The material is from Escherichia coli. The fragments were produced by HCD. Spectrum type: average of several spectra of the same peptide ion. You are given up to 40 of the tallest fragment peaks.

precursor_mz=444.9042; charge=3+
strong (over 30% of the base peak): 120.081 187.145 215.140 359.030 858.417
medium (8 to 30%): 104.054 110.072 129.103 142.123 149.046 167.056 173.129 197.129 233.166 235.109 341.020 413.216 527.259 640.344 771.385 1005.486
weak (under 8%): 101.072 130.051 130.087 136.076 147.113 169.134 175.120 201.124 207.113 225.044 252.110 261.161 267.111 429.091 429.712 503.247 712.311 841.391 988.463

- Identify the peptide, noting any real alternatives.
  ITLFSMLNHEK
Chance of being right: 0.99

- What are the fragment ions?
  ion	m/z
y1	147.113
y3	413.216
y3++	207.113
y4	527.259
y5	640.344
y6	771.385
y7	858.417
y7++	429.712
y8	1005.486
y8++	503.247
b2	215.140
y1-H2O	129.103
y1-NH3	130.087
y7-NH3	841.391
y8-NH3	988.463
b2-H2O	197.129
a2	187.145
int LF-CO	233.166
int FS	235.109
int NH	252.110
int LF	261.161
int HE	267.111
imm M	104.054
imm H	110.072
imm F	120.081

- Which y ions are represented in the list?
  y1, y3, y4, y5, y6, y7 and y8.